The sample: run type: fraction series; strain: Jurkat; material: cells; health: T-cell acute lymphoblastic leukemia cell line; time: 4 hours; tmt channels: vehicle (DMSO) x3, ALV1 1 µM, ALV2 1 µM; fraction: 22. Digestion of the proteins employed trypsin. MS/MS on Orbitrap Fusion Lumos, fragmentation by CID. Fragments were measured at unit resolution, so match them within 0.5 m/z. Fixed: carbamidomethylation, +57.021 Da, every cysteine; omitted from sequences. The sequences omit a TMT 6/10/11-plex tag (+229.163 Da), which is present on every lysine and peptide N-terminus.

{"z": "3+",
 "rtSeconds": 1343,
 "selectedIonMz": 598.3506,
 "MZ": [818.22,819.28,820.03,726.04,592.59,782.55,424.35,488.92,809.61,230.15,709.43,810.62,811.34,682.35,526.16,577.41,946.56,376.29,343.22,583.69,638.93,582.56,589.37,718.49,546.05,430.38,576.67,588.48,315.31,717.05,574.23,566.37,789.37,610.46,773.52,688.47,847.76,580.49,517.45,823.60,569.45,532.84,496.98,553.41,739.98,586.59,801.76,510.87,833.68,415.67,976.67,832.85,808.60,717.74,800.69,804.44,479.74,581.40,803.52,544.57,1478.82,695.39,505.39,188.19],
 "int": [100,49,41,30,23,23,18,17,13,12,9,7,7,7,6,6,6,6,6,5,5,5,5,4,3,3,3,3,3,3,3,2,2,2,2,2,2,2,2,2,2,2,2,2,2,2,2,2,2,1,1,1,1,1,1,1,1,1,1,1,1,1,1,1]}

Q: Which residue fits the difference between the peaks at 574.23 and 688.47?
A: The distance between the peaks is 114.24, which fits the residue mass of asparagine (N), 114.04.

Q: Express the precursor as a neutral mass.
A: It comes to 1792.030 Da, via (m/z − 1.00728) × 3.

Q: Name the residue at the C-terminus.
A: Lysine (K)

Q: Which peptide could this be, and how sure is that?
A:
1. LSSGNEENKK, firm

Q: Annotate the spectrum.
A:
315.31: a1
343.22: b1
376.29: y1
424.35: y3(2+)
430.38: b2
488.92: y4(2+)
574.23: b4
592.59: parent-18(3+)
610.46: y6(2+)
638.93: y7(2+)
682.35: y8(2+)
688.47: b5
709.43: b9(2+)
717.05: y9-18(2+)
726.04: y9(2+)
946.56: b7